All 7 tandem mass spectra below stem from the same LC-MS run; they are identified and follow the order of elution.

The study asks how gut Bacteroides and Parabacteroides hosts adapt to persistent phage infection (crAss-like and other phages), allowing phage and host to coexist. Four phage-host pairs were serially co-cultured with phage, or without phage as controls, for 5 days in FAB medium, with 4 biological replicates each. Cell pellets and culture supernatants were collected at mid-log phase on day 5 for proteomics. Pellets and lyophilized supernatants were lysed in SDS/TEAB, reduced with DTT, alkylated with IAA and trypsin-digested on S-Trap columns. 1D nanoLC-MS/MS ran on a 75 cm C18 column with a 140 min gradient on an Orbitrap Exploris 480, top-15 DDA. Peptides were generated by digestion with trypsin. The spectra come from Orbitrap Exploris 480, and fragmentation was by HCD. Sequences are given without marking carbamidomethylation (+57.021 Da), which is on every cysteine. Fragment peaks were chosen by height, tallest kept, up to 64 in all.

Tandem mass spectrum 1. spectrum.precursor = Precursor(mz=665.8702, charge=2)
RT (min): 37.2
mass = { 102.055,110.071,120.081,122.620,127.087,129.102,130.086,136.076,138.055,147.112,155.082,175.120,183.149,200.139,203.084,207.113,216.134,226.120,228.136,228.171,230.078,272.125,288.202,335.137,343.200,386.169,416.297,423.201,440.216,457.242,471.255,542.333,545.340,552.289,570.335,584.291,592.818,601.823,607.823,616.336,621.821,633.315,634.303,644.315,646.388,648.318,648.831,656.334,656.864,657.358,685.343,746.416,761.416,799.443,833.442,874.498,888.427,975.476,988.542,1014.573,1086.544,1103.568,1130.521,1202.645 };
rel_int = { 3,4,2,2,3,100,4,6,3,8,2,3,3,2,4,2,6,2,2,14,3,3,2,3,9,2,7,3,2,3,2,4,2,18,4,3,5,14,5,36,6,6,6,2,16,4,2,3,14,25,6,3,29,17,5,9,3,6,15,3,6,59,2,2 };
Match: VKDNIDTELRK 99%
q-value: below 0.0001
Peaks accounted for: 147.112 y1; 416.297 y3; 545.340 y4; 646.388 y5; 761.416 y6; 874.498 y7; 988.542 y8; 1103.568 y9; 552.289 y9++; 616.336 y10++; 228.171 b2; 343.200 b3; 457.242 b4; 592.818 b10++; 129.102 y1-H2O; 130.086 y1-NH3; 1086.544 y9-NH3; 607.823 y10-NH3++; 440.216 b4-NH3; 656.864 parent-H2O++; 657.358 parent-NH3++; 200.139 internal-NI-CO; 228.136 internal-NI; 230.078 internal-DN; 471.255 internal-KDNI; 102.055 imm. E

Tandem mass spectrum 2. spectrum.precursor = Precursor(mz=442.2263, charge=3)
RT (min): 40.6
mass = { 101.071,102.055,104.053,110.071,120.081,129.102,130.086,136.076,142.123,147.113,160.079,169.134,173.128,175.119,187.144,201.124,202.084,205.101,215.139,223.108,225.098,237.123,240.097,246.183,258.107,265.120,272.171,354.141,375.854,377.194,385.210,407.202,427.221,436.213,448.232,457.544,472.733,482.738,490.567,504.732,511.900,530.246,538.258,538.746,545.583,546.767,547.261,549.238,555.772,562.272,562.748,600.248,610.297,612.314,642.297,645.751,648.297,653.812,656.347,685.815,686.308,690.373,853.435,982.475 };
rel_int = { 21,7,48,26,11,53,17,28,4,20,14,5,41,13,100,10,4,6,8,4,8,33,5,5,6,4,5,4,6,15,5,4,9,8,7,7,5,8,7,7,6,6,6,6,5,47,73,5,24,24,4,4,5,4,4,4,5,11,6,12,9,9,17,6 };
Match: TIQEYKNCLR 99%
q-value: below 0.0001
Peaks accounted for: 175.119 y1; 448.232 y3; 562.272 y4; 690.373 y5; 853.435 y6; 427.221 y6++; 982.475 y7; 555.772 y8++; 612.314 y9++; 215.139 b2; 482.738 y7-H2O++; 546.767 y8-H2O++; 547.261 y8-NH3++; 187.144 a2; 240.097 internal-QE-H2O; 258.107 internal-QE; 101.071 imm. Q; 102.055 imm. E; 136.076 imm. Y

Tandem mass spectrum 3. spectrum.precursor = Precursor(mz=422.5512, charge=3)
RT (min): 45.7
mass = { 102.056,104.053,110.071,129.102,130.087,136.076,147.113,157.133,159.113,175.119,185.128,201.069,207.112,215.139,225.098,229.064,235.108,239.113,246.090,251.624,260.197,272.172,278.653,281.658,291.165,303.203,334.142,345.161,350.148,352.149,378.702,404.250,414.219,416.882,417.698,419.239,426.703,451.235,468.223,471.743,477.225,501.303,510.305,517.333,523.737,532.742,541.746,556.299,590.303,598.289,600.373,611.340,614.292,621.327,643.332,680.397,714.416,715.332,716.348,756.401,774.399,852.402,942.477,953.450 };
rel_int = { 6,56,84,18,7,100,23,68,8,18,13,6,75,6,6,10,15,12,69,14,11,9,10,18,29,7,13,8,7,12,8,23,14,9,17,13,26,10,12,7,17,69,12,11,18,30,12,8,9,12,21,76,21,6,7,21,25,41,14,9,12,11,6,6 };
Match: HSVGELSHFPR 90%
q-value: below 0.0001
Peaks accounted for: 175.119 y1; 272.172 y2; 419.239 y3; 556.299 y4; 278.653 y4++; 643.332 y5; 942.477 y8; 471.743 y8++; 225.098 b2; 102.056 imm. E; 110.071 imm. H
Another precursor seems to contribute: MNVPISGK/2 at m/z 423.23, with 147.113 y1; 246.090 b2; 291.165 y3; 345.161 b3; 404.250 y4; 501.303 y5; 600.373 y6; 714.416 y7

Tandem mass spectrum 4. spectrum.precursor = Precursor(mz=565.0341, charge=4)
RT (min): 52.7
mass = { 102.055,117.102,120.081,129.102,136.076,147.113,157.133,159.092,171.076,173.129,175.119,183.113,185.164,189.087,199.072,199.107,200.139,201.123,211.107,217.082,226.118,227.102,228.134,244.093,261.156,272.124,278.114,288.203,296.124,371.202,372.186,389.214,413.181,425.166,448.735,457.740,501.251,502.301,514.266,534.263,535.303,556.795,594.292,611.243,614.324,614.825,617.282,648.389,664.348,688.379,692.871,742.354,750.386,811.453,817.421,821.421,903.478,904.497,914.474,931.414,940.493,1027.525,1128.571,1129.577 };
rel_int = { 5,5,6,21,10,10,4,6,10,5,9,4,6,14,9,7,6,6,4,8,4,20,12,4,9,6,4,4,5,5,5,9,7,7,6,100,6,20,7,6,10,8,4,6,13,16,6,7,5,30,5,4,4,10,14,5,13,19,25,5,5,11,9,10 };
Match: NSKESAAADGVVTSEYITMKR 99%
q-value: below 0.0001
Peaks accounted for: 175.119 y1; 535.303 y4; 648.389 y5; 811.453 y6; 940.493 y7; 1027.525 y8; 514.266 y8++; 1128.571 y9; 614.324 y10++; 931.414 b10; 102.055 imm. E; 136.076 imm. Y; 614.825 y10++ isotope; 1129.577 y9 isotope
Another precursor seems to contribute: ESPEWLQNK/2 at m/z 565.78, with 147.113 y1; 217.082 b2; 261.156 y2; 389.214 y3; 502.301 y4; 688.379 y5; 817.421 y6; 914.474 y7

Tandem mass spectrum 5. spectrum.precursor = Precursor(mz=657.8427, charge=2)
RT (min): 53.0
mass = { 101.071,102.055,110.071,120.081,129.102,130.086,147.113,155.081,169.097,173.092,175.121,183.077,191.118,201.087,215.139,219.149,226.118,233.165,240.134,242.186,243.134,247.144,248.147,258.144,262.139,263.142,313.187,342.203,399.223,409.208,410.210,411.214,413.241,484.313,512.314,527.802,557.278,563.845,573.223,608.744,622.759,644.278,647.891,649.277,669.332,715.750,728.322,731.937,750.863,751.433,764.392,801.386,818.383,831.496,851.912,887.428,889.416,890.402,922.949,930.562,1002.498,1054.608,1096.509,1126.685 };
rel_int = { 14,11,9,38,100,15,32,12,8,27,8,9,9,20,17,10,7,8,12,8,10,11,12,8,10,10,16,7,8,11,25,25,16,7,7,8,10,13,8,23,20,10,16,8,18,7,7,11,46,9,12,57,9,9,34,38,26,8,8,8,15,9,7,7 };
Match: IAQIADDIYHR 90%
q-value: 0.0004
Peaks accounted for: 175.121 y1; 818.383 y6; 889.416 y7; 1002.498 y8; 313.187 b3; 101.071 imm. Q; 110.071 imm. H

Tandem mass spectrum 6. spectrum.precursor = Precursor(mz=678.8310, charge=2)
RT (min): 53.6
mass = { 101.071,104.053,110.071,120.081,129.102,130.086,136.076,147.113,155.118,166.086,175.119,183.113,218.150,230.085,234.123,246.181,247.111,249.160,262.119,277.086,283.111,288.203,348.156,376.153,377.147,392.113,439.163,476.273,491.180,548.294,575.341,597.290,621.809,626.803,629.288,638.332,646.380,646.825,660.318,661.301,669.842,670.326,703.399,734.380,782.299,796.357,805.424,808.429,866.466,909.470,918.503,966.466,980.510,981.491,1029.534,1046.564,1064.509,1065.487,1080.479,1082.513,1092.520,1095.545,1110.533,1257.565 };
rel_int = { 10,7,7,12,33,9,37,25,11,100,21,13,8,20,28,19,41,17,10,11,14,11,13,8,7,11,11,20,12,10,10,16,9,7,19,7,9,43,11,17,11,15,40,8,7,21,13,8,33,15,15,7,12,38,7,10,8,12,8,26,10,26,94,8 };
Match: NFDATNYIDRK 99%
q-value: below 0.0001
Peaks accounted for: 147.113 y1; 808.429 y6; 909.470 y7; 980.510 y8; 1095.545 y9; 621.809 y10++; 262.119 b2; 377.147 b3; 129.102 y1-H2O; 130.086 y1-NH3; 234.123 a2; 670.326 parent-NH3++; 120.081 imm. F; 136.076 imm. Y
Another precursor seems to contribute: VM[Oxidation]EDYGAVTEVK/2 at m/z 678.82, with 246.181 y2; 247.111 b2; 376.153 b3; 476.273 y4; 491.180 b4; 575.341 y5; 646.380 y6; 703.399 y7; 782.299 b7; 866.466 y8; 981.491 y9; 1110.533 y10; 1257.565 y11

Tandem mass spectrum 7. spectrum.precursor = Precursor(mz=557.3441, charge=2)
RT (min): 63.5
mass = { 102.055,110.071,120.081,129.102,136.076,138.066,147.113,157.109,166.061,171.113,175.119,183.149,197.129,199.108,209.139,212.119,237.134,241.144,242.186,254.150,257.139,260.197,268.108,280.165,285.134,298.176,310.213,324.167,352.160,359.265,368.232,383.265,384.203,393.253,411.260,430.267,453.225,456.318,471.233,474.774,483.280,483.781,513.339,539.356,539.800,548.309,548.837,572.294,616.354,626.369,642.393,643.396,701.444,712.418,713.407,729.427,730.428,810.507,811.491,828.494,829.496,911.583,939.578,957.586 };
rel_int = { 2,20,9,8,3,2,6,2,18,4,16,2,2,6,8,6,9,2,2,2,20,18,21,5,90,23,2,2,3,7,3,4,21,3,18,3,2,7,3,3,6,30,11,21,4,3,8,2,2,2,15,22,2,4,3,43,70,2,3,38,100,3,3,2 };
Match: RFQAILPLR 90%
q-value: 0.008
Peaks accounted for: 175.119 y1; 810.507 y7; 957.586 y8; 616.354 b5; 729.427 b6; 939.578 b8; 157.109 y1-H2O; 368.232 y3-NH3; 712.418 b6-NH3; 701.444 a6; 911.583 a8; 548.837 parent-NH3++; 120.081 imm. F